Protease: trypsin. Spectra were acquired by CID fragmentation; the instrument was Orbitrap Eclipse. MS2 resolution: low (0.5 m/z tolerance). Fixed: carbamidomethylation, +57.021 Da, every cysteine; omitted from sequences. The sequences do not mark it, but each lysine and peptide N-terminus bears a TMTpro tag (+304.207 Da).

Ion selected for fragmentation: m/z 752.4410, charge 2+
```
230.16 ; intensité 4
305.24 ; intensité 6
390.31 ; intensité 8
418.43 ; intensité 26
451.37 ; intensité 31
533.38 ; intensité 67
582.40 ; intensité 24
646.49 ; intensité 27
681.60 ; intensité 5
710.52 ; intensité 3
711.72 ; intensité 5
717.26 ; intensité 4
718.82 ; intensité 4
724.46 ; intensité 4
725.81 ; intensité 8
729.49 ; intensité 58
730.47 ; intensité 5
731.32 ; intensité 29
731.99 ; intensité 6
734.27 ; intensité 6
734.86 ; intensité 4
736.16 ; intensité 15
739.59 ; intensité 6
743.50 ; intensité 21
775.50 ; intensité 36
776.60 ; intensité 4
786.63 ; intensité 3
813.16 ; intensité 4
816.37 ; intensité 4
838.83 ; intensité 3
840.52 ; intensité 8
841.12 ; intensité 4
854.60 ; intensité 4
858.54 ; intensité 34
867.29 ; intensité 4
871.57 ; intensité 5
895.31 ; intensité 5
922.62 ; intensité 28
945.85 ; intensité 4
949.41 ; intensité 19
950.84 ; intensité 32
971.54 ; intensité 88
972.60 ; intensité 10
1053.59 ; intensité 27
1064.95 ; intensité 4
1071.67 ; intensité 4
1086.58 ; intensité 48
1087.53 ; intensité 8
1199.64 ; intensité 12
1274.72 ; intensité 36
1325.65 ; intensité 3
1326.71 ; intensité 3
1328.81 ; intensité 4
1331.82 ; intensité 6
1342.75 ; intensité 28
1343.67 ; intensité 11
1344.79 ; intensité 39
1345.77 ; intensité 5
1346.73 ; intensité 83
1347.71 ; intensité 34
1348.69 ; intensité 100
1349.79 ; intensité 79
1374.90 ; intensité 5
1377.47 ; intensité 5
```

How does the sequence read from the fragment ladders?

The uncharged mass of the precursor at m/z 752.4410 (2+) is 1502.867 Da.

y series from the C-terminal end, starting value H2O + H+ (19.018):
y1 451.37: +432.35 = K(+304.21)
y2 582.40: +131.03 = M
y3 729.49: +147.09 = F
y4 858.54: +129.05 = E
y5 971.54: +113.00 = L/I
y6 1086.58: +115.04 = D
Interval from the last y ion to the full peptide (MH+): 417.29 = L/I with the terminal +304.21

b series, N-terminal residue first, counted from a proton (1.007):
b1 418.43: +417.42 = L/I with the terminal +304.21
b2 533.38: +114.95 = D
b3 646.49: +113.11 = L/I
b4 775.50: +129.01 = E
b5 922.62: +147.12 = F
b6 1053.59: +130.97 = M
Interval from the last b ion to the full peptide (MH+ less H2O): 432.27 = K(+304.21)

Result: LDIEFMK, 1502.866 Da (calculated). The steps do not tell L from I, so the letters chosen there are not shown by the ladders.

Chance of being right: 85%
Close rivals: LDLEFMK - 15%
Fragment annotation for the leading candidate:
  390.31 a1
  418.43 b1
  451.37 y1
  533.38 b2
  582.40 y2
  646.49 b3
  729.49 y3
  730.47 y3 iso1
  743.50 p-H2O 2+
  775.50 b4
  776.60 b4 iso1
  840.52 y4-H2O
  858.54 y4
  922.62 b5
  971.54 y5
  972.60 y5 iso1
  1053.59 b6
  1086.58 y6
  1087.53 y6 iso1